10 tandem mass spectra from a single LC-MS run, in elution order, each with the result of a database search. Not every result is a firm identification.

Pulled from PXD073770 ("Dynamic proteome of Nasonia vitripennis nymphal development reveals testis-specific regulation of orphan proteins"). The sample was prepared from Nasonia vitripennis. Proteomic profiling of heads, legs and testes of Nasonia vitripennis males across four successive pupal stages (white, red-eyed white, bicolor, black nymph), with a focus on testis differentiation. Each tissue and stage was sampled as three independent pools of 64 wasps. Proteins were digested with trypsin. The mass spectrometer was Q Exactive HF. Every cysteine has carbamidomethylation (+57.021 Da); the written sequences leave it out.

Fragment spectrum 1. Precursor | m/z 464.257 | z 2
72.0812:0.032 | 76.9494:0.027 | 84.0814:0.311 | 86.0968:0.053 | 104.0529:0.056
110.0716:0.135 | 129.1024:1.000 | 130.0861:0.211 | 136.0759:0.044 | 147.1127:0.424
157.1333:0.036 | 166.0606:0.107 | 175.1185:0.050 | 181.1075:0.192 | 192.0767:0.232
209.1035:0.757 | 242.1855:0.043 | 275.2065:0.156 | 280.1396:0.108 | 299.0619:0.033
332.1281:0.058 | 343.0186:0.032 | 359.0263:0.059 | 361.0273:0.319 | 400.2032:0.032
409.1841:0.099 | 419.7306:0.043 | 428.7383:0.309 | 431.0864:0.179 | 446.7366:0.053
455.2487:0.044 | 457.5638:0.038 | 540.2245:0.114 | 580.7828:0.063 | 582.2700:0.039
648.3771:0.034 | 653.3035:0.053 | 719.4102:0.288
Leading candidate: AHAEMLKK [0.99]
Fragment matches:
* 84.08 = imm(K-NH3)
* 86.10 = imm(L/I)
* 104.05 = imm(M)
* 110.07 = imm(H)
* 129.10 = y1-H2O
* 130.09 = y1-NH3
* 147.11 = y1
* 181.11 = a2
* 209.10 = b2
* 242.19 = int. LK
* 275.21 = y2
* 280.14 = b3
* 332.13 = int. AEM
* 409.18 = b4
* 419.73 = y7-H2O++
* 428.74 = y7++
* 455.25 = prec-H2O++
* 540.22 = b5
* 648.38 = y5
* 653.30 = b6
* 719.41 = y6

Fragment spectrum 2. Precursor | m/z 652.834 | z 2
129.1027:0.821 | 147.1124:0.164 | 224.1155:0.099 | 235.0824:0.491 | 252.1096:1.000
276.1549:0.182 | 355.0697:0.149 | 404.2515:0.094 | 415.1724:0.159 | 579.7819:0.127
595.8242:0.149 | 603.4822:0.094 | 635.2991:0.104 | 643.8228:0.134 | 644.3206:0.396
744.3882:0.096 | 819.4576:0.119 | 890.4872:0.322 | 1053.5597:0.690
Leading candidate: NHYASSQIKEK [0.99]
Fragment matches:
* 129.10 = y1-H2O
* 147.11 = y1
* 224.12 = a2
* 235.08 = b2-NH3
* 252.11 = b2
* 276.15 = y2
* 404.25 = y3
* 415.17 = b3
* 579.78 = b10++
* 643.82 = prec-H2O++
* 644.32 = prec-NH3++
* 819.46 = y7
* 890.49 = y8
* 1053.56 = y9

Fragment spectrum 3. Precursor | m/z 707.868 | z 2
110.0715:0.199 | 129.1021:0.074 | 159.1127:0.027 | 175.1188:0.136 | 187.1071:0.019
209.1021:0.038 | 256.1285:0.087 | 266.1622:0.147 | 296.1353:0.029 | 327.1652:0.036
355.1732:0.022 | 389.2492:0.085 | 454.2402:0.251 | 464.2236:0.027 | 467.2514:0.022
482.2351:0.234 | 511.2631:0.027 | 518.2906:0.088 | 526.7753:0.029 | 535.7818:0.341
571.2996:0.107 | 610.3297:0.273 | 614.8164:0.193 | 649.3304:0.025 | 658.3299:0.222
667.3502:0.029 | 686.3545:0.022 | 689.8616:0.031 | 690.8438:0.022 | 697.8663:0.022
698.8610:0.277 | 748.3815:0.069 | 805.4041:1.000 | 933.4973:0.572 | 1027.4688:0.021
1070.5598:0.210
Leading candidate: VSSAHKGTEETLR [0.99]
Fragment matches:
* 110.07 = imm(H)
* 159.11 = a2
* 175.12 = y1
* 187.11 = b2
* 209.10 = int. AH
* 256.13 = b3-H2O
* 266.16 = int. HK
* 296.14 = int. SAH
* 327.17 = b4-H2O
* 389.25 = y3
* 454.24 = a5
* 464.22 = b5-H2O
* 467.25 = y8++
* 482.24 = b5
* 518.29 = y4
* 526.78 = y9-H2O++
* 535.78 = y9++
* 571.30 = y10++
* 610.33 = b6
* 614.82 = y11++
* 658.33 = y12++
* 667.35 = b7
* 698.86 = prec-H2O++
* 748.38 = y6
* 805.40 = y7
* 933.50 = y8
* 1070.56 = y9

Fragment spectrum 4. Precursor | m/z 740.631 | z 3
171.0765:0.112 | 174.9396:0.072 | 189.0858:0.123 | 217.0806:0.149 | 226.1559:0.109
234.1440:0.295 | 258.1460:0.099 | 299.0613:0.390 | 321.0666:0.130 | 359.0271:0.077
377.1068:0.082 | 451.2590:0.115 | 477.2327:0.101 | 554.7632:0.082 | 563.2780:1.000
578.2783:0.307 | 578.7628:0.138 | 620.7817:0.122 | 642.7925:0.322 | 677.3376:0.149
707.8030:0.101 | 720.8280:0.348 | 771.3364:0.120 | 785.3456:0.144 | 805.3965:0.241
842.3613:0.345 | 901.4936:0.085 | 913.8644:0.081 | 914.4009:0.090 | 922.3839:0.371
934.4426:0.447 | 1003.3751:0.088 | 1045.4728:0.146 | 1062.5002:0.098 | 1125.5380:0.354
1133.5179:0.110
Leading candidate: TDCCNEAEDPNNHVCKEK [0.90]
Fragment matches:
* 189.09 = a2
* 217.08 = b2
* 258.15 = y2-H2O
* 321.07 = int. CC
* 377.11 = b3
* 554.76 = y9-NH3++
* 563.28 = y9++
* 620.78 = y10++
* 720.83 = y12++
* 785.35 = y13++
* 842.36 = y14++
* 913.86 = y15-NH3++
* 922.38 = y15++
* 1125.54 = y9
Probable second peptide in the scan: HKDGKSEESSAQEQVTNESK, charge 3, m/z 740.01; its peaks: y2 234.14, y6 677.34, y7 805.40, y8 934.44, y9 1062.50

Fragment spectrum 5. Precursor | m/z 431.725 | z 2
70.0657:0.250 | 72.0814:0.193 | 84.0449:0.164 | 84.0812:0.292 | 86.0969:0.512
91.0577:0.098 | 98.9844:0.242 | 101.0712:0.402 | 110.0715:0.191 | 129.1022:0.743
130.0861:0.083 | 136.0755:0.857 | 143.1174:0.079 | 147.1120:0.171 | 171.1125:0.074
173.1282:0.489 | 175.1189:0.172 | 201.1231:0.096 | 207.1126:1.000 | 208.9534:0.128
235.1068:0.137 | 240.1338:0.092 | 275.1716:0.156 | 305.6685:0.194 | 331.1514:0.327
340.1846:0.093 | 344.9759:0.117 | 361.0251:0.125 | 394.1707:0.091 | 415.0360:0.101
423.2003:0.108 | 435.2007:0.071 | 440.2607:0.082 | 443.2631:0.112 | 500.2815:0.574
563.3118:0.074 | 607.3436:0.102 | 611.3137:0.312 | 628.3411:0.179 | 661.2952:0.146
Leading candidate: AYQGPAGAK [0.99]
Fragment matches:
* 70.07 = imm(P)
* 84.04 = imm(Q-NH3)
* 84.08 = imm(K-NH3)
* 101.07 = imm(Q)
* 129.10 = y1-H2O
* 130.09 = y1-NH3
* 136.08 = imm(Y)
* 147.11 = y1
* 201.12 = y2-NH3
* 207.11 = a2
* 235.11 = b2
* 275.17 = y3
* 443.26 = y5
* 500.28 = y6
* 611.31 = y7-NH3
* 628.34 = y7

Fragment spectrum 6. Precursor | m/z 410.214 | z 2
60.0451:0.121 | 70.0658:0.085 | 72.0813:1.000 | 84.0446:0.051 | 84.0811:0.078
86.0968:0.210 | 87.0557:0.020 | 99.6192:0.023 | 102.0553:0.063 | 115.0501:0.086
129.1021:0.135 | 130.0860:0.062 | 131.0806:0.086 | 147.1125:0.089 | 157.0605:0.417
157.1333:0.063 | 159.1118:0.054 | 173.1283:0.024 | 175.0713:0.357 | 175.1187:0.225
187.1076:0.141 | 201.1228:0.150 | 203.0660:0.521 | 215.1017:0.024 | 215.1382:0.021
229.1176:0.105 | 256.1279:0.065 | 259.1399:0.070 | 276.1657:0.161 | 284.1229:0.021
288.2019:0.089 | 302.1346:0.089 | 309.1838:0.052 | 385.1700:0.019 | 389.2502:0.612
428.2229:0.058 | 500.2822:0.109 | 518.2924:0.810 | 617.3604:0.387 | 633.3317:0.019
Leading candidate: SDVELTR [0.98]
Fragment matches:
* 60.05 = a1
* 72.08 = imm(V)
* 84.04 = imm(E-H2O)
* 86.10 = imm(L/I)
* 102.06 = imm(E)
* 175.07 = a2
* 175.12 = y1
* 187.11 = int. DV-CO
* 201.12 = int. VE-CO
* 203.07 = b2
* 215.10 = int. DV
* 215.14 = int. LT
* 229.12 = int. VE
* 259.14 = y2-NH3
* 276.17 = y2
* 284.12 = b3-H2O
* 302.13 = b3
* 309.18 = y5++
* 389.25 = y3
* 500.28 = y4-H2O
* 518.29 = y4
* 617.36 = y5

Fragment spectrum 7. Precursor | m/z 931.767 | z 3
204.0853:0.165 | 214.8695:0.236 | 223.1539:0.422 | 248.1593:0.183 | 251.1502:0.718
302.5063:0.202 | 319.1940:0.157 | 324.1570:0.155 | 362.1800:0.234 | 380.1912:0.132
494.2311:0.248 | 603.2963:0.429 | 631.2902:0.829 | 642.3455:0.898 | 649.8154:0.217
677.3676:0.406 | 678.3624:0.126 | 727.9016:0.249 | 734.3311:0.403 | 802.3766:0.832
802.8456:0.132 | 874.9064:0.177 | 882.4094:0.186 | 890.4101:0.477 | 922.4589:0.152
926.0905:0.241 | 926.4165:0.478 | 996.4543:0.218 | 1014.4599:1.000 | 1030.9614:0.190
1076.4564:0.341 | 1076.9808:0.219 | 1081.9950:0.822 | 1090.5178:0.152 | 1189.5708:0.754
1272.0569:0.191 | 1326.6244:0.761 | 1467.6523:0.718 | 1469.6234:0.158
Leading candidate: HLENHPAFTAAHPNNQPDCPPEATK [0.90]
Fragment matches:
* 223.15 = a2
* 248.16 = y2
* 251.15 = b2
* 319.19 = y3
* 362.18 = b3-H2O
* 380.19 = b3
* 494.23 = b4
* 603.30 = a5
* 631.29 = b5
* 642.35 = y6
* 734.33 = y13++
* 802.38 = y7
* 802.85 = y14++
* 890.41 = b16++
* 926.09 = prec-NH3+++
* 926.42 = prec-NH3+++ iso1
* 996.45 = b18++
* 1014.46 = y9
* 1076.46 = b19++
* 1082.00 = y20++
* 1189.57 = b11
* 1272.06 = y23++
* 1326.62 = b12
* 1467.65 = y13

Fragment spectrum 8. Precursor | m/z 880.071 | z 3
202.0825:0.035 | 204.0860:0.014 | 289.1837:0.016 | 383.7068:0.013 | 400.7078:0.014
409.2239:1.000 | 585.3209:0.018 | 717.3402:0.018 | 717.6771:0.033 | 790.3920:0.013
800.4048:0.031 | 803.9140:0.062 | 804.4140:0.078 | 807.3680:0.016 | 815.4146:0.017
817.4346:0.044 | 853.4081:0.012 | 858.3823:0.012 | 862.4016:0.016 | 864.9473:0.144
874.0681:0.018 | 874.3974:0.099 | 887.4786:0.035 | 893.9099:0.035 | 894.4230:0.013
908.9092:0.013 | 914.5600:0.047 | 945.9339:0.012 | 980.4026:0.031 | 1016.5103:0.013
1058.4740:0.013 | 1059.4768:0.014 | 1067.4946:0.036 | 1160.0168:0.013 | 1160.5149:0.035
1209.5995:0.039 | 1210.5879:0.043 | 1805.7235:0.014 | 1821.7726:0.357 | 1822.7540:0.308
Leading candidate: SNTGEGGENADRYLNQDPQFNRR [0.60]
Fragment matches:
* 202.08 = b2
* 400.71 = y6-NH3++
* 409.22 = y6++
* 717.34 = y11-NH3++
* 800.40 = y6-NH3
* 803.91 = y12++
* 804.41 = y12++ iso1
* 817.43 = y6
* 874.07 = prec-H2O+++
* 874.40 = prec-NH3+++
* 1160.02 = y20-NH3++
* 1160.51 = y20-NH3++ iso1
* 1821.77 = b17

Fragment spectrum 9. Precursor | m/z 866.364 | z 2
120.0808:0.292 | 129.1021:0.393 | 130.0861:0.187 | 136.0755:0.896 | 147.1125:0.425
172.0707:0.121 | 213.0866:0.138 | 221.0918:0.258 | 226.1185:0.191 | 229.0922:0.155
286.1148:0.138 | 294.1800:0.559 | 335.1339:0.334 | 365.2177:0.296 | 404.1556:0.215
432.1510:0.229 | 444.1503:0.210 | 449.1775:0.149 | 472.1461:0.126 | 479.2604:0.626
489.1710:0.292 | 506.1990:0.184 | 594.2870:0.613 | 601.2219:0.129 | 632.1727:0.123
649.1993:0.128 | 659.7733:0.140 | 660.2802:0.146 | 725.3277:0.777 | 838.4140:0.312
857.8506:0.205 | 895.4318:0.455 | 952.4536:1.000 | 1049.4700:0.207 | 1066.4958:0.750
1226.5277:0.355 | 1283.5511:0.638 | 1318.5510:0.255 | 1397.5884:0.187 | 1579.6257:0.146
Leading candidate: YGNNGCNGGLMDNAFK [0.99]
Fragment matches:
* 120.08 = imm(F)
* 129.10 = y1-H2O
* 130.09 = y1-NH3
* 136.08 = imm(Y)
* 147.11 = y1
* 172.07 = int. GN
* 221.09 = b2
* 229.09 = int. NN
* 286.11 = int. GNN
* 294.18 = y2
* 335.13 = b3
* 365.22 = y3
* 432.15 = b4-NH3
* 449.18 = b4
* 479.26 = y4
* 489.17 = b5-NH3
* 506.20 = b5
* 594.29 = y5
* 649.20 = b6-NH3
* 725.33 = y6
* 838.41 = y7
* 857.85 = prec-NH3++
* 895.43 = y8
* 952.45 = y9
* 1049.47 = y10-NH3
* 1066.50 = y10
* 1226.53 = y11
* 1283.55 = y12
* 1397.59 = y13

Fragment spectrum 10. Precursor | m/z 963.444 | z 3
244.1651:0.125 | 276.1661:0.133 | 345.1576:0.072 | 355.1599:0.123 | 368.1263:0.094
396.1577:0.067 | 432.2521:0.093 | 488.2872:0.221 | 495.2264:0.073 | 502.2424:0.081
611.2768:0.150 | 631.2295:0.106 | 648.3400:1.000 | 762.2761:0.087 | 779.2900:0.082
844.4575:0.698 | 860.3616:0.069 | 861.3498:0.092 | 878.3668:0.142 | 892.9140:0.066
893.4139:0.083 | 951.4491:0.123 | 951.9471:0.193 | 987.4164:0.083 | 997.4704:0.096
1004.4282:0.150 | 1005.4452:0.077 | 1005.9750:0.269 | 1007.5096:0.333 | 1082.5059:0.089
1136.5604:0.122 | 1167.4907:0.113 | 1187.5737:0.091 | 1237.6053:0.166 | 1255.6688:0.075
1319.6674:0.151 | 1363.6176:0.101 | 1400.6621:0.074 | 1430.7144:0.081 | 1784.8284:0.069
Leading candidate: SSEMNVMVPIGNNDYTEYPVPEQFK [0.90]
Fragment matches:
* 345.16 = int. MNV
* 355.16 = int. PEQ
* 611.28 = int. PIGNND
* 631.23 = b6-NH3
* 648.34 = y5
* 762.28 = b7-NH3
* 844.46 = y7
* 860.36 = b8-H2O
* 861.35 = b8-NH3
* 878.37 = b8
* 997.47 = y17-NH3++
* 1005.98 = y17++
* 1007.51 = y8
* 1136.56 = y9
* 1237.61 = y10
* 1400.66 = y11